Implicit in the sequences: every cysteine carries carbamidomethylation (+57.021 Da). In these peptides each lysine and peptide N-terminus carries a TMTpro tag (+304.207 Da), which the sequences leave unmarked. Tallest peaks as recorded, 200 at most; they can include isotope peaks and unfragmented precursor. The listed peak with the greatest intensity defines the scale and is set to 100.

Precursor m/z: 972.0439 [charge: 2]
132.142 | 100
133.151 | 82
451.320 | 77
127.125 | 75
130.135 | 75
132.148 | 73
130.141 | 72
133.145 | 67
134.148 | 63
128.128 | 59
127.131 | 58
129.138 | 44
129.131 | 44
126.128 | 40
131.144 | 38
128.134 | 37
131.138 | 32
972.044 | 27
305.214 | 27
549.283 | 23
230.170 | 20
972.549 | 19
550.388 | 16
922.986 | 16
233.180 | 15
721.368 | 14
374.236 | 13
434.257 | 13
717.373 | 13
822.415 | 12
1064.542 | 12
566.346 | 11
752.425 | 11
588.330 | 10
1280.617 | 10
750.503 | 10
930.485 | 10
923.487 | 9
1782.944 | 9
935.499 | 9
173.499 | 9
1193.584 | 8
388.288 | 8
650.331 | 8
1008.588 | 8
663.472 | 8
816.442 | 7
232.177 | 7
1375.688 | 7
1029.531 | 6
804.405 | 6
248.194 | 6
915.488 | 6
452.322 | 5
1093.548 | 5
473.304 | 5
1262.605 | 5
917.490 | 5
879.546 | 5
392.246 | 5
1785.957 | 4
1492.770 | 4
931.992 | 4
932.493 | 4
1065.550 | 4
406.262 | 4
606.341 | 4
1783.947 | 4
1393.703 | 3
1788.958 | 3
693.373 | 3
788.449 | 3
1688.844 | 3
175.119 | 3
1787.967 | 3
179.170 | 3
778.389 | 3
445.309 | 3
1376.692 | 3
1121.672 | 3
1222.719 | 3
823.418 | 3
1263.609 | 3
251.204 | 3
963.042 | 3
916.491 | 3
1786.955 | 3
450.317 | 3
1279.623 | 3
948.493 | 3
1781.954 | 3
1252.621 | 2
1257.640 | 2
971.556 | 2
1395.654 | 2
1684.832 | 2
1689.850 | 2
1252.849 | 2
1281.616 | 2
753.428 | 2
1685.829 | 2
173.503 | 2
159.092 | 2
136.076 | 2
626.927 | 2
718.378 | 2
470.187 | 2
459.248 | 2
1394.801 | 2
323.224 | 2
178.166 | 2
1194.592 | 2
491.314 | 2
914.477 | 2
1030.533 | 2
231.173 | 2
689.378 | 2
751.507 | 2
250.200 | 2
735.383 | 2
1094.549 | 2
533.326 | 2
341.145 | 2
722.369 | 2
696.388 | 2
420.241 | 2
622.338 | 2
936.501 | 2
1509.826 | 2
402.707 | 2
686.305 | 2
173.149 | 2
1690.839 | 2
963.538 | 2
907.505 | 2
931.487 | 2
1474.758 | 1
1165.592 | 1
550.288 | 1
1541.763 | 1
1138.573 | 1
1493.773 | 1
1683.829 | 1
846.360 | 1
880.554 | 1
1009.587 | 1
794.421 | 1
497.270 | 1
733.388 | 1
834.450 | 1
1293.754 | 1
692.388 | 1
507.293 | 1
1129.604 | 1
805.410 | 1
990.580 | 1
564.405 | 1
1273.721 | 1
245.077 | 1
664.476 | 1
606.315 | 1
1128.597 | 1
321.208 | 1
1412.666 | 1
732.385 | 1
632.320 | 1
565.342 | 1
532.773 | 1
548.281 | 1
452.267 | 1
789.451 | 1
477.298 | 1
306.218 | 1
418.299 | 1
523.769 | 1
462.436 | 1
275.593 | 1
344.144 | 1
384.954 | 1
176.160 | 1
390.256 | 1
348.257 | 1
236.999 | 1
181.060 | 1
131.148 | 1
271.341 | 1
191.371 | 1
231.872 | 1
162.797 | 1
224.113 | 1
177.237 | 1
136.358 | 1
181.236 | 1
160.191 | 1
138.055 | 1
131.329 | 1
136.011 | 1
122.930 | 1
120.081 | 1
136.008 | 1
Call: EDTATLEESLVK
Probability: 99%
Next best: nothing close
Formula: C72[13C]14H145N15[15N]4O30
Calculated mass: 1942.0756 Da
Bonds covered: 11 of 11
Protein: Sodium/iodide cotransporter (Slc5a5, Q63008)
Residues: 573-584
Species: Rattus norvegicus
Precursor neutral mass: 1942.073 Da
Order not shown by the fragments: none
Assignments: 126.128 [tag reporter] | 127.125 [tag reporter] | 127.131 [tag reporter] | 128.128 [tag reporter] | 128.134 [tag reporter] | 129.131 [tag reporter] | 129.138 [tag reporter] | 130.135 [tag reporter] | 130.141 [tag reporter] | 131.138 [tag reporter] | 131.144 [tag reporter] | 131.148 [tag reporter] | 132.142 [tag reporter] | 132.148 [tag reporter] | 133.145 [tag reporter] | 133.151 [tag reporter] | 134.148 [tag reporter] | 305.214 [cleaved tag] | 306.218 [cleaved tag iso1] | 406.262 [a1] | 434.257 [b1] | 451.320 [y1] | 452.322 [y1 iso1] | 549.283 [b2] | 550.288 [b2 iso1] | 550.388 [y2] | 622.338 [a3] | 632.320 [b3-H2O] | 650.331 [b3] | 663.472 [y3] | 664.476 [y3 iso1] | 693.373 [a4] | 721.368 [b4] | 722.369 [b4 iso1] | 750.503 [y4] | 751.507 [y4 iso1] | 794.421 [a5] | 804.405 [b5-H2O] | 805.410 [b5-H2O iso1] | 822.415 [b5] | 823.418 [b5 iso1] | 879.546 [y5] | 880.554 [y5 iso1] | 907.505 [a6] | 917.490 [b6-H2O] | 935.499 [b6] | 936.501 [b6 iso1] | 963.042 [precursor-H2O^2] | 963.538 [precursor-H2O^2 iso1] | 972.044 [precursor^2] | 972.549 [precursor^2 iso1] | 990.580 [y6-H2O] | 1008.588 [y6] | 1009.587 [y6 iso1] | 1064.542 [b7] | 1065.550 [b7 iso1] | 1121.672 [y7] | 1165.592 [a8] | 1193.584 [b8] | 1194.592 [b8 iso1] | 1222.719 [y8] | 1252.621 [a9] | 1262.605 [b9-H2O] | 1263.609 [b9-H2O iso1] | 1280.617 [b9] | 1281.616 [b9 iso1] | 1293.754 [y9] | 1375.688 [b10-H2O] | 1376.692 [b10-H2O iso1] | 1393.703 [b10] | 1394.801 [y10] | 1474.758 [b11-H2O] | 1492.770 [b11] | 1493.773 [b11 iso1] | 1509.826 [y11]

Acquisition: Taxon: Rattus norvegicus. Recorded for this sample: material: whole brain. Proteolytic enzyme: trypsin. Acquired on Orbitrap Fusion with HCD.